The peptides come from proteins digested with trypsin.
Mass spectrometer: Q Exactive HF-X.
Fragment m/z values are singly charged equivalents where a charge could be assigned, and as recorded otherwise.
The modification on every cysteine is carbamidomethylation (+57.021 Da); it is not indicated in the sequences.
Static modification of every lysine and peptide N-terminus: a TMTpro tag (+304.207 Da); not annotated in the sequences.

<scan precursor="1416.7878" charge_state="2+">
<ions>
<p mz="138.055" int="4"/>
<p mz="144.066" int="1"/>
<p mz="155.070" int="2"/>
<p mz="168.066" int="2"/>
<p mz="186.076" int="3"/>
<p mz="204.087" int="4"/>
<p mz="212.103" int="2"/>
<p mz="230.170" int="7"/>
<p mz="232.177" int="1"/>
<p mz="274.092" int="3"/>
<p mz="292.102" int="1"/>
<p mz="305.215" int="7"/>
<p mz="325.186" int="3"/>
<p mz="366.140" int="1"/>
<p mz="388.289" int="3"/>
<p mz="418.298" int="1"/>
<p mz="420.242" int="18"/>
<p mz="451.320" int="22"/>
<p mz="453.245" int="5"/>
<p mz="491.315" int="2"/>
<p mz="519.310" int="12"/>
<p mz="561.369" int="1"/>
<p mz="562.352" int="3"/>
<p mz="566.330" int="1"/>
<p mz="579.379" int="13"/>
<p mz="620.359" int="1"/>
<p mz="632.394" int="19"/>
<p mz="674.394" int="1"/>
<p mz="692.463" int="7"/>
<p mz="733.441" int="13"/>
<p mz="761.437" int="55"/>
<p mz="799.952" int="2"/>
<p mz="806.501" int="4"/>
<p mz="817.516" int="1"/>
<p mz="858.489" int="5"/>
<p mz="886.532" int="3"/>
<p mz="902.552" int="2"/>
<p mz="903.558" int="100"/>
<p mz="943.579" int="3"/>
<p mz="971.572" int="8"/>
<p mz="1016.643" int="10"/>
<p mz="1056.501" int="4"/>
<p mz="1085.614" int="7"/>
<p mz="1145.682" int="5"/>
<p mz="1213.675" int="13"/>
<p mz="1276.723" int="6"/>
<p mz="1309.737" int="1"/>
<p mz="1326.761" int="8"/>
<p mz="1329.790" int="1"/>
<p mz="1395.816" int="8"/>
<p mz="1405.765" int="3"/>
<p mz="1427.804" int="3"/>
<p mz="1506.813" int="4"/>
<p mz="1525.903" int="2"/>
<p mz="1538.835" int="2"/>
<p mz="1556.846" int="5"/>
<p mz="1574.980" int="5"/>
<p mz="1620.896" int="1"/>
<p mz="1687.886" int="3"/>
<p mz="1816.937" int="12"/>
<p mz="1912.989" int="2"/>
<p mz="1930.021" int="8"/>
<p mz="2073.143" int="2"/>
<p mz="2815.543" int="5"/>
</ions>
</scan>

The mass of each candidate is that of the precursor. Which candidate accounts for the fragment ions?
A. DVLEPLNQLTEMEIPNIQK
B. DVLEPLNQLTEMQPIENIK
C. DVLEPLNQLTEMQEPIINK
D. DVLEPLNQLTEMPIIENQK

Answer: A, DVLEPLNQLTEMEIPNIQK. The matched b and y ions number 24 for A, 18 for B, 17 for C and 18 for D.

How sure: near certain, 99%
Marked peaks: 212.103: PN internal, 305.215: whole tag, 325.186: PLN internal, 420.242: b1, 451.320: y1, 453.245: PLNQ internal, 491.315: a2, 519.310: b2, 561.369: y2-H2O, 562.352: y2-NH3, 566.330: PLNQL internal, 579.379: y2, 632.394: b3, 692.463: y3, 733.441: a4, 761.437: b4, 806.501: y4, 858.489: b5, 886.532: y5-NH3, 903.558: y5, 943.579: a6, 971.572: b6, 1016.643: y6, 1085.614: b7, 1145.682: y7, 1213.675: b8, 1276.723: y8, 1309.737: b9-NH3, 1326.761: b9, 1405.765: y9, 1427.804: b10, 1506.813: y10, 1538.835: b11-H2O, 1556.846: b11, 1687.886: b12, 1816.937: b13, 1912.989: b14-NH3, 1930.021: b14